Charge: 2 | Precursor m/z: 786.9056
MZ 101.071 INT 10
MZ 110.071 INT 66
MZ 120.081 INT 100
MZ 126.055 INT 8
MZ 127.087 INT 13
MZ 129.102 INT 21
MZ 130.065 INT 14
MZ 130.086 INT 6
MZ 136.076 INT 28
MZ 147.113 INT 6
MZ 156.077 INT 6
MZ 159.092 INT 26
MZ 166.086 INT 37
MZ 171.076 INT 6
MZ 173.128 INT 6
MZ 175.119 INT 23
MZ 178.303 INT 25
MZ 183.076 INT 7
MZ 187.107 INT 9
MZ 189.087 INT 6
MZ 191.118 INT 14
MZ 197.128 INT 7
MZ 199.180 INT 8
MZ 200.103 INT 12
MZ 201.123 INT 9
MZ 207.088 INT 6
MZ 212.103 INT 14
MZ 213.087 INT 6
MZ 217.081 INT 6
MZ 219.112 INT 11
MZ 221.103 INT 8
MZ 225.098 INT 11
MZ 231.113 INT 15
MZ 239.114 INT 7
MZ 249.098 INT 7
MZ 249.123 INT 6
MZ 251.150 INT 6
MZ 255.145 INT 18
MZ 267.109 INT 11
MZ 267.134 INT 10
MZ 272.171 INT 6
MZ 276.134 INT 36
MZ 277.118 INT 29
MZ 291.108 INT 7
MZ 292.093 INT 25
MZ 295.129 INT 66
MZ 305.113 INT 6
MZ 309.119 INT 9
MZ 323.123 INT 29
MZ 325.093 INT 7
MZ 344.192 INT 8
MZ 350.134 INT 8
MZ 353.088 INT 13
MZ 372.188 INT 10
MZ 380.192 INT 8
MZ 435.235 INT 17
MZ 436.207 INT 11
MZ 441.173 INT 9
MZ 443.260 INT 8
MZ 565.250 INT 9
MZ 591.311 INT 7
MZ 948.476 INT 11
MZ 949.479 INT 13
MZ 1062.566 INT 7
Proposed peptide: VSGGGLKGEYIFAQF
Confidence in the match: 60%
Precursor neutral mass: 1571.797 Da
Peak identities: [(166.09, "y1"), (187.11, "b2"), (948.48, "b10"), (276.13, "y2-H2O"), (277.12, "y2-NH3"), (350.13, "GEY internal"), (101.07, "immonium Q"), (120.08, "immonium F"), (136.08, "immonium Y")]

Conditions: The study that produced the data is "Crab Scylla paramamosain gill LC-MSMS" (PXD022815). Origin (species): Scylla paramamosain. Peptides were generated by digestion with trypsin. The instrument in this experiment was Orbitrap Fusion Lumos; ions were fragmented by HCD.